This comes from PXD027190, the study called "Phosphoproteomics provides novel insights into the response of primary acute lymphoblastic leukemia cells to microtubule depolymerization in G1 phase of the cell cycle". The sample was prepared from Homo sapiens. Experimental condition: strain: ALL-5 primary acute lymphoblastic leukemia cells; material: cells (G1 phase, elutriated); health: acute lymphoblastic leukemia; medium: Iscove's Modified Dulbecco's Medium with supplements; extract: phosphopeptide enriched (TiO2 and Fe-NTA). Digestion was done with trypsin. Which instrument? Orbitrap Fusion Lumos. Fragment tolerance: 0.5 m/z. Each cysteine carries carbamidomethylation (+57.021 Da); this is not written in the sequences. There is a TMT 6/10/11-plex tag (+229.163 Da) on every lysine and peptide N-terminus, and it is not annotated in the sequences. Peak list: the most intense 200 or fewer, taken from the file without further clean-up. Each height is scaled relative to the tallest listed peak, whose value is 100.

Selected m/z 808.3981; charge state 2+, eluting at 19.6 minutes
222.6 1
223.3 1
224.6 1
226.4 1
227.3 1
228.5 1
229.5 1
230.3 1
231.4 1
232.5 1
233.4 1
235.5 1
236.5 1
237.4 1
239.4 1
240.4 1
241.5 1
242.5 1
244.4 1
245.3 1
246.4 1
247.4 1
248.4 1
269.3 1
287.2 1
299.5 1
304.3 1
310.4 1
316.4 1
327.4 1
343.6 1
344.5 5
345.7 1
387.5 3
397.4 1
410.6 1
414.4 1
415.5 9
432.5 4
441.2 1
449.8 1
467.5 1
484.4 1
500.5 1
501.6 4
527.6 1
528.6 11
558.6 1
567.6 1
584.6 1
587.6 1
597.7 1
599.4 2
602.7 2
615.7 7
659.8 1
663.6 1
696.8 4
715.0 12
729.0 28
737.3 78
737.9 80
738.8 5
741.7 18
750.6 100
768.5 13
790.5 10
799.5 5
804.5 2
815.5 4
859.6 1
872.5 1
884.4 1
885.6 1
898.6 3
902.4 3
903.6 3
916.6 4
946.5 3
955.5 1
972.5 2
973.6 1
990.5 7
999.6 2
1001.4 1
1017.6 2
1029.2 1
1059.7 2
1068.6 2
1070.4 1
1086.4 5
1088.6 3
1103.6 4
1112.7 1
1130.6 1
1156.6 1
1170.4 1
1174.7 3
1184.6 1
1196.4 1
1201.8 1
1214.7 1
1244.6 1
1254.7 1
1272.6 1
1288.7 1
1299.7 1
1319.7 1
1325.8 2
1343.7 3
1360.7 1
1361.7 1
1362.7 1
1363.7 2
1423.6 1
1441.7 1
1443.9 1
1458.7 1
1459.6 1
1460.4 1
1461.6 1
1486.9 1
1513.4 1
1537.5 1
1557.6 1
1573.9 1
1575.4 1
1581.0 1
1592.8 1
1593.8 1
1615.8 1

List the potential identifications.
NALSVTTTS(ph)QER, probable, 95%

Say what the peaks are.
y_3 (432.5) | y_7 (902.4) | y_9 (1088.6) | b_1 (344.5) | b_2 (415.5) | b_3 (528.6) | b_4 (615.7) | b_6 (815.5) | b_7 (916.6) | y_7-H3PO4 (804.5) | y_9-H3PO4 (990.5) | y_10-H3PO4 (1103.6) | y_11-H3PO4 (1174.7) | b_5-H2O (696.8) | b_7-H2O (898.6) | b_8-H2O (999.6) | b_11-H3PO4 (1343.7) | a_2 (387.5) | precursor-H2O(2+) (799.5)

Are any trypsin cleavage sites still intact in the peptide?
Zero.

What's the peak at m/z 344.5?
m/z 344.5 is b_1: the first residue (N), charge 1+.